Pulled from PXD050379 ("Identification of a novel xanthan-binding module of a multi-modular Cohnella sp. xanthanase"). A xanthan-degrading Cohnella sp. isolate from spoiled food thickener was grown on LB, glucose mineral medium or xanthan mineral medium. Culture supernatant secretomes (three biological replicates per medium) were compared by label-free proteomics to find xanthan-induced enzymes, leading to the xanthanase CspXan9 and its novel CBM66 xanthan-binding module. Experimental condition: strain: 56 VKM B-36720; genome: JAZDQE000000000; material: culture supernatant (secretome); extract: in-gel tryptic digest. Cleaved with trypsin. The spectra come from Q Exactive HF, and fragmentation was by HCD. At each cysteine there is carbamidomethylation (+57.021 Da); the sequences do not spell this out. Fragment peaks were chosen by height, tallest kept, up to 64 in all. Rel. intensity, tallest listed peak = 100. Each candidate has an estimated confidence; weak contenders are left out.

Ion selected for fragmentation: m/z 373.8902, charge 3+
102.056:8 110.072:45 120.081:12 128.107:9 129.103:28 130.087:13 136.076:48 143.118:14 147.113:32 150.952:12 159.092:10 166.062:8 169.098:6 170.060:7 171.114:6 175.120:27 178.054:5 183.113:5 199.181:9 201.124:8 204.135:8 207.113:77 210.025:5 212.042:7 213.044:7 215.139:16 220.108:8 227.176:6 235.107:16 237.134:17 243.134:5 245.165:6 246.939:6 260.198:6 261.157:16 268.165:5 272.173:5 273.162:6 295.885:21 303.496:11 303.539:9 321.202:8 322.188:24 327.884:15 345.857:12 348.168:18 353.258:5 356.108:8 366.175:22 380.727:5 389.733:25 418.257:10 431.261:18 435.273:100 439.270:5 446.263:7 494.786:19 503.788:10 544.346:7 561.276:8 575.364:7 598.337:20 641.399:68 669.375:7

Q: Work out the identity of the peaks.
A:
147.113: y1
204.135: y2
261.157: y3
431.261: y5
544.346: y6
641.399: y7
321.202: y7(2+)
389.733: y8(2+)
439.270: y9(2+)
503.788: y10(2+)
243.134: b2
129.103: y1-H2O
130.087: y1-NH3
494.786: y10-H2O(2+)
215.139: a2
268.165: internal PLG
348.168: internal EVH-H2O
366.175: internal EVH
102.056: E immonium
110.072: H immonium

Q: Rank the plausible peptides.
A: IEVHPLGIGGK, 0.99

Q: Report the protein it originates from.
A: L-arabinose isomerase (araA, A0A3D9KSL4, Cohnella phaseoli), residues 363 to 373 (shared; other genes: 1).

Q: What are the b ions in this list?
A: b2.

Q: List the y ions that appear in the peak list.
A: y1, y2, y3, y5, y6, y7, y8, y9 and y10.